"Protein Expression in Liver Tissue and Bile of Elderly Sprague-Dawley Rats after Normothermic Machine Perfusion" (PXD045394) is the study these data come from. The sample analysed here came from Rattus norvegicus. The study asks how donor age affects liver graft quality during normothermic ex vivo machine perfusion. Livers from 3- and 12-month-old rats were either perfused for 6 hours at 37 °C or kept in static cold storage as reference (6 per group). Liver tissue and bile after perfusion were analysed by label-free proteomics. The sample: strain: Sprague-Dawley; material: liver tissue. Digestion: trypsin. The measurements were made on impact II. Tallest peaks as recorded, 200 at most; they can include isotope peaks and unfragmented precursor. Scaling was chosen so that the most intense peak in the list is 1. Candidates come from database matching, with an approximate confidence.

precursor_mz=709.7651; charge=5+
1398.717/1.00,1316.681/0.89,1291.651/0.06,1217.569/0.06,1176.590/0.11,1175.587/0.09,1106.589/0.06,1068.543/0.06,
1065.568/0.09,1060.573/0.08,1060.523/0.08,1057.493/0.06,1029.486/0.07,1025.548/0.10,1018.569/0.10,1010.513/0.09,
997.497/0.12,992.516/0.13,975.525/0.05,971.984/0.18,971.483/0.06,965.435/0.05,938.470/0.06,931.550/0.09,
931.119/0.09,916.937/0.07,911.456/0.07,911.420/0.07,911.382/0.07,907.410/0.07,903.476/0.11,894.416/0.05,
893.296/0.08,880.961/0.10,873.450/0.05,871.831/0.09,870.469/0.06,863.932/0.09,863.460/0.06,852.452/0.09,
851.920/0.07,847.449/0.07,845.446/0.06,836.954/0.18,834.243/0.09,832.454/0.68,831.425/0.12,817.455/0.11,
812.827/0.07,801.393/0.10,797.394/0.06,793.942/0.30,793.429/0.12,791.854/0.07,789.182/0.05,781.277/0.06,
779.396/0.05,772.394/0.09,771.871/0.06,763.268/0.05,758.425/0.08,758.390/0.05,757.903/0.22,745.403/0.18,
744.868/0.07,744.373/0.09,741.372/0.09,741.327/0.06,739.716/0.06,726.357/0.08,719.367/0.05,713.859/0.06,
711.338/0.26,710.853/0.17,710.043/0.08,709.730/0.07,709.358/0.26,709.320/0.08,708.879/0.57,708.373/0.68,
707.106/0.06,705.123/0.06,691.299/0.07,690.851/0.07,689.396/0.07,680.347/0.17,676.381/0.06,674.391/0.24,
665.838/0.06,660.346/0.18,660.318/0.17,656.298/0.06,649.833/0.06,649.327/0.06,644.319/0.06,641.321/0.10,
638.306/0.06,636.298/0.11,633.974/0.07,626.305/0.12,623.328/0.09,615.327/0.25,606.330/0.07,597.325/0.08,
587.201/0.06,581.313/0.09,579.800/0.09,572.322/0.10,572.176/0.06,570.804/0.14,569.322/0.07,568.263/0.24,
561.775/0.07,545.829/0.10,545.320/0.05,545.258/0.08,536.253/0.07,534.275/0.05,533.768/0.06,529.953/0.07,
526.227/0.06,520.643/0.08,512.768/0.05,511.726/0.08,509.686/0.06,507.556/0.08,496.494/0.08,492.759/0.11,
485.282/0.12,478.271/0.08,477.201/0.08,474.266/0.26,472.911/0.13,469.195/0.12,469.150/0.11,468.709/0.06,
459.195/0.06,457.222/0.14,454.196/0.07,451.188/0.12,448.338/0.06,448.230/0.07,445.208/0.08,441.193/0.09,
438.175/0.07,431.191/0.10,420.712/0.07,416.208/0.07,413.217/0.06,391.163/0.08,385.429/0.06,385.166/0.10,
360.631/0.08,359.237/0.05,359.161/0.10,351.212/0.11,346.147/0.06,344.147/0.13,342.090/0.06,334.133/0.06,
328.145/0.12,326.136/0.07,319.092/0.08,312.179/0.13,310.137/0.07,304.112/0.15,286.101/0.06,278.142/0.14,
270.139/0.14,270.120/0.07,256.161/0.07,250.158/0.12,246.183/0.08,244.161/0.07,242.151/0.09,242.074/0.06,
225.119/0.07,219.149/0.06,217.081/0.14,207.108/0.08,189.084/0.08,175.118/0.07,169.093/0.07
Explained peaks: {"246.183": "y(2)+", "615.327": "y(11)++", "1316.681": "y(12)+", "757.903": "y(14)++", "793.429": "y(15)++", "836.954": "y(16)++", "719.367": "y(21)+++", "597.325": "b(6)+", "726.357": "b(7)+", "911.456": "b(9)+", "779.396": "b(15)++", "606.330": "y(11)-H2O++", "649.833": "y(12)-H2O++", "1398.717": "y(13)-NH3+", "250.158": "b(3)-H2O+", "894.416": "b(9)-NH3+", "1106.589": "b(11)-NH3+", "863.460": "b(17)-H2O++", "863.932": "b(17)-NH3++", "971.483": "b(19)-H2O++", "971.984": "b(19)-NH3++", "286.101": "SES-H2O internal", "304.112": "SES internal"}
ID: IGPTEVENALVEHPAVSESAVVSSPDKDRGEVVK [uncertain, 60%]
Observed mass: 3543.789 Da